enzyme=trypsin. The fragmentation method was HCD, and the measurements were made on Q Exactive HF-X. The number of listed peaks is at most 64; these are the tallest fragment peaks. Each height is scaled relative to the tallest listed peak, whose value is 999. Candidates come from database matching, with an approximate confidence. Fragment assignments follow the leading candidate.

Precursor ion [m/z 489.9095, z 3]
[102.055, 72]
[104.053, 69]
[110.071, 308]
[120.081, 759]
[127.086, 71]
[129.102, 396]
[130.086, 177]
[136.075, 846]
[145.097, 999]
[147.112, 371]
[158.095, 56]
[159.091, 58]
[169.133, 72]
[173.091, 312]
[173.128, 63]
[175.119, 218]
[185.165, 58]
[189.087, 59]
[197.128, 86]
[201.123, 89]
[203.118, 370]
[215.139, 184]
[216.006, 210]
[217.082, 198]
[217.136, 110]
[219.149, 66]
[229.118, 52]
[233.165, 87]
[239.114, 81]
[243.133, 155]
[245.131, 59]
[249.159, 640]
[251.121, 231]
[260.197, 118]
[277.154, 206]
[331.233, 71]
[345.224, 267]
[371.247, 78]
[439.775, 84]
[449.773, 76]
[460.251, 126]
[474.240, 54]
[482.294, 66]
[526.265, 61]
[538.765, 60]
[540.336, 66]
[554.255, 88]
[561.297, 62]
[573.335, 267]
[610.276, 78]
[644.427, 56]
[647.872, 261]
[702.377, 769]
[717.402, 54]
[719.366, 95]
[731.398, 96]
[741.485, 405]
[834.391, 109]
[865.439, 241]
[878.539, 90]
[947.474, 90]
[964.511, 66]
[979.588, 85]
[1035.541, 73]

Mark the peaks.
y_1 147.112 | y_5 561.297 | y_7 719.366 | y_8 834.391 | y_9 947.474 | y_9^2 474.240 | y_10^2 538.765 | y_1-18 129.102 | y_1-17 130.086 | a_2 251.121 | imm. E 102.055 | imm. M 104.053 | imm. F 120.081

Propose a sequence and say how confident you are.
FMIELDGTDNKGK (firm, 99%)